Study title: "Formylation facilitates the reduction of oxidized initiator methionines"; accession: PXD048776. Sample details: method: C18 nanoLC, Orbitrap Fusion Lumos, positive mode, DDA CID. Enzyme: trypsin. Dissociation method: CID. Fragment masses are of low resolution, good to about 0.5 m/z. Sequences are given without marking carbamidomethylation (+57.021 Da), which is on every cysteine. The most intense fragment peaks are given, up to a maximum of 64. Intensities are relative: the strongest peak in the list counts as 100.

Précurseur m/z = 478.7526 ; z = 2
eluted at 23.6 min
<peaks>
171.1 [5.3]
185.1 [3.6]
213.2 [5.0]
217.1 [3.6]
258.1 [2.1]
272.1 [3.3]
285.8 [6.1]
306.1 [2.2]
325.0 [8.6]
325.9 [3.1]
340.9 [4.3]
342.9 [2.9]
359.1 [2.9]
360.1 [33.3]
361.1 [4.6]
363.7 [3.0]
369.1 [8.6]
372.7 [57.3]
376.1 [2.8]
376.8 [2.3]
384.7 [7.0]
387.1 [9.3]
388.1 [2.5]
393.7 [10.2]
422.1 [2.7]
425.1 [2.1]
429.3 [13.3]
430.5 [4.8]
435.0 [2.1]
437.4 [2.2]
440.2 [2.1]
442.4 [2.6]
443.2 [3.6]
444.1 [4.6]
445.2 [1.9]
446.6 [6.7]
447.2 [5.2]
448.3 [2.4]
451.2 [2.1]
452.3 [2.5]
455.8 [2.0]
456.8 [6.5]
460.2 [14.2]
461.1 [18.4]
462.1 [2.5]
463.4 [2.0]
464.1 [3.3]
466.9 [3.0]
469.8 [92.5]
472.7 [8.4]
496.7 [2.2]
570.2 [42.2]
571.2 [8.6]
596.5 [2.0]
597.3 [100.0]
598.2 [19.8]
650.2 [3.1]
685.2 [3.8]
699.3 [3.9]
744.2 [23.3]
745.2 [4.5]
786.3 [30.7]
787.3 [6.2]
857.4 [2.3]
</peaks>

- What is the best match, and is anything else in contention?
  VLM[Oxidation]PNNPR
Conf.: 99%

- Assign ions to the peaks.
  272.1 → y(2)
597.3 → y(5)
744.2 → y(6)
372.7 → y(6) 2+
857.4 → y(7)
429.3 → y(7) 2+
213.2 → b(2)
360.1 → b(3)
685.2 → b(6)
369.1 → y(3)-NH3
185.1 → a(2)
469.8 → precursor-H2O 2+
361.1 → b(3) iso1
598.2 → y(5) iso1
745.2 → y(6) iso1

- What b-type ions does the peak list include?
  b2, b3 and b6.